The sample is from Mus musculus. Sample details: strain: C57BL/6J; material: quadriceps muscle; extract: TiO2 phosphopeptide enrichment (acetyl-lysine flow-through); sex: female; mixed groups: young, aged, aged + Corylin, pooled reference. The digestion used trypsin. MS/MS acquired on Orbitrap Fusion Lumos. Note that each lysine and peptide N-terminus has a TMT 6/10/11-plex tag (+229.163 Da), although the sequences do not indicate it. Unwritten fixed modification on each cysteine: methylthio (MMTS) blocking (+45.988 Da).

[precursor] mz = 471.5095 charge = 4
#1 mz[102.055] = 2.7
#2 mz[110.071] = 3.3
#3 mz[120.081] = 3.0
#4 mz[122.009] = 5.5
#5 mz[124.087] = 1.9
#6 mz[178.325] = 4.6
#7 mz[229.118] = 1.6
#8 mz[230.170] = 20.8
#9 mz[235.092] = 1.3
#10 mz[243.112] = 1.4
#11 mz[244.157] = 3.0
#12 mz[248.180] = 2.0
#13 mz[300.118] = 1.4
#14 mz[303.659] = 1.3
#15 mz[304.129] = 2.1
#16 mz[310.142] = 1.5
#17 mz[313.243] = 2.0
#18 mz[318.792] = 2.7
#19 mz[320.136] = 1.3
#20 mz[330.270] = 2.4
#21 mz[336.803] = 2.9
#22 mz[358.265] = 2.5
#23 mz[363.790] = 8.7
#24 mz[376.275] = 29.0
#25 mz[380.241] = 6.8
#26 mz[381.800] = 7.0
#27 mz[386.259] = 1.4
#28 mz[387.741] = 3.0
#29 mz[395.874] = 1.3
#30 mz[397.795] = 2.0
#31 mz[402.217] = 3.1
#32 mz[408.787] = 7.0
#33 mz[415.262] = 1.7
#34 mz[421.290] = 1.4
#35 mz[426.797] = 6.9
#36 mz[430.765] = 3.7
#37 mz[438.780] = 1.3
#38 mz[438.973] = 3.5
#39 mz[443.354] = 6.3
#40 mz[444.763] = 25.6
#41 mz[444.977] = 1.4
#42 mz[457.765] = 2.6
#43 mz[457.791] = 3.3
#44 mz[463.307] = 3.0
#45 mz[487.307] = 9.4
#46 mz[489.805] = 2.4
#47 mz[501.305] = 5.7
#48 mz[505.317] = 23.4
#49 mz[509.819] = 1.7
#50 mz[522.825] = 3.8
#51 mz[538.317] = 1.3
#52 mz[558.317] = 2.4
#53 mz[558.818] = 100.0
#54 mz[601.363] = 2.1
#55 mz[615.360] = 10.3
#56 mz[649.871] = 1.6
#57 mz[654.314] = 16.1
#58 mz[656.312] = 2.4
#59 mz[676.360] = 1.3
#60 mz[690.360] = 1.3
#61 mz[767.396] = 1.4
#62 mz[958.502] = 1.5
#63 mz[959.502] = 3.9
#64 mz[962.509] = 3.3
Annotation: y1 (376.275) | y2 (505.317) | y3 (654.314) | y4 (767.396) | b2 (402.217) | b3^2 (380.241) | b4^2 (444.763) | b5^2 (501.305) | b6^2 (558.818) | b7^2 (615.360) | y1-18 (358.265) | y2-18 (487.307) | y2-18^2 (244.157) | LD internal (229.118) | immonium E (102.055) | whole tag (230.170)
Candidate sequences:
- GDKELDLCEK - very strong
Molecular formula: C72[13C]12H142N15[15N]3O25S2
Error: -3.2 ppm
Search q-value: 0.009
From protein: Titin (Ttn, A2ASS6)
Taxon: Mus musculus
Precursor neutral mass: 1882.009 Da
Residues whose order the peaks leave open: G1-D2